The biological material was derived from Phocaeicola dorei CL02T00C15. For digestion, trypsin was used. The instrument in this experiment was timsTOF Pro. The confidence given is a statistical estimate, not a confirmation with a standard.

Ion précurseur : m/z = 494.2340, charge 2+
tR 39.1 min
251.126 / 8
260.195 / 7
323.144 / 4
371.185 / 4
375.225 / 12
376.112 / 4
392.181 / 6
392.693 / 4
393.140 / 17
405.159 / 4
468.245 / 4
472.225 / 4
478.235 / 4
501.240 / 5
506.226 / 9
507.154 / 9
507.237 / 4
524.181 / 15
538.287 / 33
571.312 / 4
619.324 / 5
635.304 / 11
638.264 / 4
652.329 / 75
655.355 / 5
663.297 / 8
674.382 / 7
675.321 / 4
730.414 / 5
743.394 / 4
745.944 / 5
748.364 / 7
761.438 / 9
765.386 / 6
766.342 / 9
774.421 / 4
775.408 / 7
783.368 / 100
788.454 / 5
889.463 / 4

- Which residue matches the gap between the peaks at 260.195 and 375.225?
  The difference is 115.030, which corresponds to aspartate (D), residue mass 115.027.

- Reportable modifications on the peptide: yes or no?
  None.

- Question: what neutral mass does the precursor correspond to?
  It comes to 986.453 Da, via (m/z − 1.00728) × 2.

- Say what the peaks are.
  260.195 y2 +LK; 375.225 y3 +D; 538.287 y4 +Y; 652.329 y5 +N; 783.368 y6 +M; 392.181 y6^2; 635.304 y5-NH3; 766.342 y6-NH3; 393.140 int. NYD; 506.226 int. NYDL; 524.181 int. MNYD

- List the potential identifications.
  1. GFMNYDLK, 0.99

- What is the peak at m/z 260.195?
  Assignment for m/z 260.195: y2, i.e. the last 2 residues (LK), charge 1+.